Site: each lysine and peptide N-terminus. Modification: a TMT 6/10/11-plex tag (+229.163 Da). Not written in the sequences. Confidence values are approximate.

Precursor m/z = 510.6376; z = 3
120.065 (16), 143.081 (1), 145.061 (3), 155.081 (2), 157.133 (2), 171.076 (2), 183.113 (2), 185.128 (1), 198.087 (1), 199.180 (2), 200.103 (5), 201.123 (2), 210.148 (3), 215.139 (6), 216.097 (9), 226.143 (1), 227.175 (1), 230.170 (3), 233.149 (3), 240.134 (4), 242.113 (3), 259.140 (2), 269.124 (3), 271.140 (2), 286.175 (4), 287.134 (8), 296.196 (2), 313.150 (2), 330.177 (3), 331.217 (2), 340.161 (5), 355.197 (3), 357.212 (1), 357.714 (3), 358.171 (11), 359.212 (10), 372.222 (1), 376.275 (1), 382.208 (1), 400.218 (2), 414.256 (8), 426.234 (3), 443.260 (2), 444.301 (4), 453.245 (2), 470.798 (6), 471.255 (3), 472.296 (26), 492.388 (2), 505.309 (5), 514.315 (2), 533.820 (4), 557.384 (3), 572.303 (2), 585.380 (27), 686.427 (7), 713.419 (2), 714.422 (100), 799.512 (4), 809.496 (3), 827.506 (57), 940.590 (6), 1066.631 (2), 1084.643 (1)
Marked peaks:
120.07,y1
143.08,AA internal
145.06,SG internal
157.13,AL-CO internal
183.11,IS-H2O internal
185.13,AL internal
198.09,SGA-H2O internal
199.18,LI-CO internal
200.10,GAA internal
201.12,IS internal
215.14,y2-H2O
216.10,SGA internal
227.18,LI internal
230.17,intact tag
233.15,y2
271.14,GAAA internal
286.18,y3-H2O
287.13,SGAA internal
331.22,a1
357.21,y4-H2O
359.21,b1
444.30,a2
472.30,b2
557.38,a3
572.30,y7-H2O
585.38,b3
686.43,a4
714.42,b4
799.51,a5
809.50,b5-H2O
827.51,b5
940.59,b6
1066.63,b8-H2O
1084.64,b8
Matches:
1. ELIEIISGAAALT, probability 99%
Backbone bonds with an ion: 9 of 12
Observed mass: 1528.891 Da

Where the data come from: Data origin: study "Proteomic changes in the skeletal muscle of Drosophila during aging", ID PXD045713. Taxon: Drosophila melanogaster. Experimental condition: run type: fraction series; strain: w1118; material: thorax (skeletal muscle), male; mixed conditions: age 1 week and 8 weeks; fraction: 6. Digestion was done with trypsin. Measured on Orbitrap Fusion (HCD).